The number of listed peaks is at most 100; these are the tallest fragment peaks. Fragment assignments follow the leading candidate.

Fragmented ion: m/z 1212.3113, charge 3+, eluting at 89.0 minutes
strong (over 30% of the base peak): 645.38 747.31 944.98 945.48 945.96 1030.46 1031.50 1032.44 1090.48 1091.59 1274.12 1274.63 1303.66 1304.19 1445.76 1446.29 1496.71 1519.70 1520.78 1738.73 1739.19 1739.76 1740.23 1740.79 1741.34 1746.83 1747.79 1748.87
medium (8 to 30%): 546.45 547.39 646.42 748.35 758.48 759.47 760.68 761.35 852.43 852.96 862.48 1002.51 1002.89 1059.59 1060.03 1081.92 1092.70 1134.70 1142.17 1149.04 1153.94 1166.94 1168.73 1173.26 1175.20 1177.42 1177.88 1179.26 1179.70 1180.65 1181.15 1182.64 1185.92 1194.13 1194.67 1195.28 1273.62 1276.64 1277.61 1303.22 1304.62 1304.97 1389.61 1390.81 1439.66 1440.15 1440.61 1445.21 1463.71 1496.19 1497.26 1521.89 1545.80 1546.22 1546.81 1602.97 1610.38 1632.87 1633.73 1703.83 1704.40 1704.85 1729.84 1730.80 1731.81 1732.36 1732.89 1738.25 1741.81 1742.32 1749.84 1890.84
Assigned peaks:
y7	747.31
y8	862.48
y10	1030.46
y12	1519.70
y13	1632.87
y14	1703.83
y14^2	852.43
y16^2	945.48
y22^2	1273.62
y25^2	1439.66
y26^2	1496.19
b4	645.38
b5	758.48
b8	1090.48
b10	1276.64
b14	1746.83
b20^2	1303.66
b23^2	1445.21
y17^2 or b17^2	1002.51
b4 M+1	646.42
y7 M+1	748.35
b10 M+1	1277.61
Putative peptide: [TMTpro]-GALVIGC[Carbamidomethyl]DSVLELDGQALGK[TMTpro]PADAEEATAR
Reliability: 0.99
Elemental formula: C143[13C]14H262N38[15N]4O53S | Calculated monoisotopic mass: 3633.9169 Da | Mass error: -1.3 ppm | Share of listed intensity explained: 27% | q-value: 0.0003 | Neutral mass: 3633.912 Da | Order taken from the database: G1-V4, G6-D8, S9-V10, L11-D14, G15-Q16, G19-K20, P21-A22, A24-R30

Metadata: organism=Streptomyces formicae. Sample details: material: whole-cell biomass; medium: SFM agar; time: 5 days growth. Enzyme: trypsin. Setup: Orbitrap Eclipse, CID. Low-resolution MS/MS; allow 0.5 m/z on fragment masses.